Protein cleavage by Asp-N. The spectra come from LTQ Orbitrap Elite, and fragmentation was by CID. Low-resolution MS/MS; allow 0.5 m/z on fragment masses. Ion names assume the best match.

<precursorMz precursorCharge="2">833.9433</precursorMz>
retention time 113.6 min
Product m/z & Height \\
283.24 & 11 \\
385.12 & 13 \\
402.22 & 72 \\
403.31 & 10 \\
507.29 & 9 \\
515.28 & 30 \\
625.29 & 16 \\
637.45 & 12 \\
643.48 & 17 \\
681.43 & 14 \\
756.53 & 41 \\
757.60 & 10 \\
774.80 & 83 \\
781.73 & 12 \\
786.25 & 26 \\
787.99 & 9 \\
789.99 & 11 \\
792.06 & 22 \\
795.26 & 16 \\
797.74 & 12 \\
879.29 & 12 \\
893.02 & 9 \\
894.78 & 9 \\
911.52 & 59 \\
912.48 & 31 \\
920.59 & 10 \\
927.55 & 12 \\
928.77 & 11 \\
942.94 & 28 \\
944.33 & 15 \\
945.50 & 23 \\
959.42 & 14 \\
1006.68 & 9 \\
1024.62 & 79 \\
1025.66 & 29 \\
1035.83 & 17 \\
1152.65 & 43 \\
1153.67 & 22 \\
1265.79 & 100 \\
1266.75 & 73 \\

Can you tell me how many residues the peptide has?
Length: 15 residues.

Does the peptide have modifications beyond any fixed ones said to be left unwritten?
No, none.

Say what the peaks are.
b4	385.12
y4	402.22
y4 isotope	403.31
y5	515.28
y6-H2O	625.29
y6	643.48
b6-H2O	681.43
y7	756.53
y7 isotope	757.60
b14++	774.80
b8	911.52
b8 isotope	912.48
b9-H2O	1006.68
b9	1024.62
b9 isotope	1025.66
b10	1152.65
b10 isotope	1153.67
b11	1265.79
b11 isotope	1266.75

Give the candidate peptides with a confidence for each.
DDGPKWLVIQLPNAT
Certainty: very high, 99%
Could also be: none in contention